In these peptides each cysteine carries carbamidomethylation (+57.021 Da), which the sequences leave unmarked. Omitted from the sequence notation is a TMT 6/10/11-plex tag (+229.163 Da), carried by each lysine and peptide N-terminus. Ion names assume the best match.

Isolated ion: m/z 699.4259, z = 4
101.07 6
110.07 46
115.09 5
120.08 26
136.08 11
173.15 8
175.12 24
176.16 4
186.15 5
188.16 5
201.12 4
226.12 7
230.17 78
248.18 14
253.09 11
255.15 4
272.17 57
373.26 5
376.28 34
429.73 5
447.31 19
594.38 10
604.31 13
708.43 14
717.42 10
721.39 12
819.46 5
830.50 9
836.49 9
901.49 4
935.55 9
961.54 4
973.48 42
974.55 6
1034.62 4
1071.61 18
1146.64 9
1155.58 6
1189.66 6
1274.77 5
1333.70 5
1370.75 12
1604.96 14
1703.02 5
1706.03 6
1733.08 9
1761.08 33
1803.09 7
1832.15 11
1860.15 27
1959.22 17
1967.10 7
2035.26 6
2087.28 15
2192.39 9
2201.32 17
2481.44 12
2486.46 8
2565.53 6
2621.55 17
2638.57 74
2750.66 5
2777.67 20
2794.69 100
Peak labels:
  101.07 immonium Q
  120.08 immonium F
  230.17 intact tag
  376.28 y1
  447.31 y2
  594.38 y3
  604.31 b4
  708.43 y4
  819.46 y5-NH3
  836.49 y5
  935.55 y6
  1034.62 y7
  1146.64 y8-NH3
  1274.77 b8
  1733.08 y11
  1761.08 b10
  1832.15 a11
  1860.15 b11
  1959.22 b12
  2087.28 b13
  2201.32 b14
  2794.69 p
Plausible peptides:
* TGTDKTLVKEVVQNFAK (99%)
PTMs: only the fixed ones
Calculated monoisotopic mass: 2793.6776 Da
Mass error: -1.1 ppm
Bonds covered: 10 of 16
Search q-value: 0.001
Protein: Coactosin-like protein (COTL1, Q14019)
Position in protein: 94-110
Residues the ladder does not order: T1-D4, K5-T6, L7-V8, K9-E10

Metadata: This sample is of Homo sapiens origin. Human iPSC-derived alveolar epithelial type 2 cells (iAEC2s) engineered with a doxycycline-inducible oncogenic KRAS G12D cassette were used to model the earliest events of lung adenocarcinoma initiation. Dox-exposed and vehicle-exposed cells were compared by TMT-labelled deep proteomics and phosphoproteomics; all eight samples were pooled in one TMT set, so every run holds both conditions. Conditions of this sample: strain: iPSC line with NKX2-1 GFP and SFTPC tdTomato reporters; material: iPSC-derived alveolar epithelial type 2 cells; genotype: doxycycline-inducible KRAS G12D in AAVS1; extract: whole proteome; tmt mix: doxycycline vs vehicle. The peptides result from digestion with trypsin. Measured on Q Exactive HF-X. Peaks come from MaxQuant's processed lists, in which most multiply charged fragments are given as 1+.